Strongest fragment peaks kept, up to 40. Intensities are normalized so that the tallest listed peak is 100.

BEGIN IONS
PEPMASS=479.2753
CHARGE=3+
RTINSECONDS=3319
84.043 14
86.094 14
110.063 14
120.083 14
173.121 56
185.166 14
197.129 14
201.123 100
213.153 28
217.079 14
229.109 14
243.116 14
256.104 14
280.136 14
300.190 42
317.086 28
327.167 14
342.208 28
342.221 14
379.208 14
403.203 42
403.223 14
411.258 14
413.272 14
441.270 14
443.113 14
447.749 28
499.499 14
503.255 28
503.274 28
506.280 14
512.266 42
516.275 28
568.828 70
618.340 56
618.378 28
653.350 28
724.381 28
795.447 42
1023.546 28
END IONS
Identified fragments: 403.20 is y4, 653.35 is y6, 724.38 is y7, 447.75 is y9++, 1023.55 is y10, 512.27 is y10++, 618.34 is y12++, 201.12 is b2, 300.19 is b3, 413.27 is b4, 503.27 is y10-H2O++, 379.21 is VAAH internal, 441.27 is VLEV internal, 84.04 is immonium E-H2O, 86.09 is immonium L/I
Putative peptide: SLVLEVAAHLGGNR
Assignment confidence: secure, 99%
Formula: C62H106N20O19; Calculated mass: 1434.7943 Da; Precursor mass error: +6.8 ppm; Intensity explained: 47%; Bonds covered: 7 of 13; Protein match: ATP synthase subunit beta (atpD, P55988); Taxon: Helicobacter pylori; Precursor neutral mass: 1434.804 Da; Order not fixed by the main ion series: S1-L2, V6-A7, H9-L10, G11-R14

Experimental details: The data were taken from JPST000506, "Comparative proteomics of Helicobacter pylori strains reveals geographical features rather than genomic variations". Sample conditions: organism: Helicobacter pylori. The sample was digested using trypsin.